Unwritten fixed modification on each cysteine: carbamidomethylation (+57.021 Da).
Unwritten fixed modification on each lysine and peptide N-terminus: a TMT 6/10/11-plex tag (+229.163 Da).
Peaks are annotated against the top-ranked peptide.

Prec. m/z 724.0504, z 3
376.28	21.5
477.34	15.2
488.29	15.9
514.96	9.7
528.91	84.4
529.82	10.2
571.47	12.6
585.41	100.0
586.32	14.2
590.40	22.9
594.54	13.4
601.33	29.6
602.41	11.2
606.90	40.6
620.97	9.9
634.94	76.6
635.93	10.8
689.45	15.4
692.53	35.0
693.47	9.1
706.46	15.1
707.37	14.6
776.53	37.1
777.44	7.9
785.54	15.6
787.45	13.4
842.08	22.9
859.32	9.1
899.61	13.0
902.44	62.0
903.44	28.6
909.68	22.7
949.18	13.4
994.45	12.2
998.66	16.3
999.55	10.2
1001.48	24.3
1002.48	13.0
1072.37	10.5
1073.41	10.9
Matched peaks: y4 (488.29), y5 +L (601.33), y7 +SV (787.45), y8 +D (902.44), y9 +V (1001.48), b8++ (528.91), b9++ +L (585.41), b10++ +V (634.94), b11++ +D (692.53), b13++ +SV (785.54), b14++ +L (842.08), b15++ +D (899.61), b16++ +V (949.18), b17++ +V (998.66), b13-H2O++ (776.53), y5 isotope (602.41), y8 isotope (903.44), y9 isotope (1002.48)
Best hit: GHYTE[Dehydrated]GAELVDSVLDVVR
Confidence in the match: 35%
Alternatives: GHYTEGAE[Dehydrated]LVDSVLDVVR (30%); GHYT[Dehydrated]EGAELVDSVLDVVR (20%)
Measured neutral mass: 2169.129 Da

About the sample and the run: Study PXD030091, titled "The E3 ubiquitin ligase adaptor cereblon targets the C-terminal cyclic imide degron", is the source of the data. Species in the dataset: Homo sapiens and Bos taurus. Protein digestion was performed with trypsin. The measurements used Orbitrap Fusion Lumos as the mass spectrometer and CID for fragmentation. Expect fragment mass errors of up to 0.5 m/z.